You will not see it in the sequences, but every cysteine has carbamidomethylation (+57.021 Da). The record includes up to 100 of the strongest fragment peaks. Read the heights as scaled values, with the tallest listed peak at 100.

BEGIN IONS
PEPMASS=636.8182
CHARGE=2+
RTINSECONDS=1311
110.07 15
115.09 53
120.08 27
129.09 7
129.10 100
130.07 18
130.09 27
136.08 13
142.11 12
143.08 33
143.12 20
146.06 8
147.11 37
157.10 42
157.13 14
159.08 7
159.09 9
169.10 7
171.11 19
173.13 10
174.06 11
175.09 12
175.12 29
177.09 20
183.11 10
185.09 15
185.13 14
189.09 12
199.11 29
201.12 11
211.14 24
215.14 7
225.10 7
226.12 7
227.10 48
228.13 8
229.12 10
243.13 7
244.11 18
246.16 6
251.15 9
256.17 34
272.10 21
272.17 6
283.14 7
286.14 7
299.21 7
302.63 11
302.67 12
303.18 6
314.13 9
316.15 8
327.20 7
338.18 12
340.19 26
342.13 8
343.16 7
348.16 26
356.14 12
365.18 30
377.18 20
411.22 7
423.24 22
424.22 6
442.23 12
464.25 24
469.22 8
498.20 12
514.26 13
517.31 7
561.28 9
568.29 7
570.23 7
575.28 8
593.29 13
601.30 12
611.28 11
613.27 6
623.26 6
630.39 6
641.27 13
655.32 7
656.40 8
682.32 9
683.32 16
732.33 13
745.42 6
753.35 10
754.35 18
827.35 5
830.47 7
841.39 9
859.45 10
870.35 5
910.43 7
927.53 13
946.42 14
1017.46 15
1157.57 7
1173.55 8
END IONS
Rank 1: VGVADVMSHISTG
Confidence in the match: 0.99
Mods: none | Formula: C53H89N15O19S | Theoretical neutral mass: 1271.6180 Da | Error: +3.0 ppm | Explained intensity: 25% | Bonds covered: 9 of 12 | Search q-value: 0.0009 | Protein match: Phosphoglycerate kinase (LOC100831948, I1HI25) | Location: 440-452 | Species: Brachypodium distachyon | Neutral mass: 1271.622 Da | Cleavage: one end was not made by the enzyme | Order not fixed by the main ion series: H9-S11, T12-G13
Marked peaks:
110.07 → imm. H
129.10 → a2
157.10 → b2
159.08 → y2-18
177.09 → y2
228.13 → GVA internal
256.17 → b3
299.21 → a4
327.20 → b4
338.18 → SHI internal
343.16 → GVAD internal
356.14 → MSH internal
424.22 → b5-18
442.23 → b5
469.22 → MSHI internal
514.26 → y5
601.30 → y6
732.33 → y7
946.42 → y9
1017.46 → y10
1173.55 → y12

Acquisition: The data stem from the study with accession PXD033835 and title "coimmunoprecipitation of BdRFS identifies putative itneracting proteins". Sample from Brachypodium distachyon. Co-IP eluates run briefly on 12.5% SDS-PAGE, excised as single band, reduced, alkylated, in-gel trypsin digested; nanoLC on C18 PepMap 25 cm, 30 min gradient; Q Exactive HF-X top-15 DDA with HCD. Sample details: material: leaf; health: healthy; extract: co-immunoprecipitation eluate, in-gel trypsin digest. The protease here was trypsin. The technique used to fragment the peptides was HCD.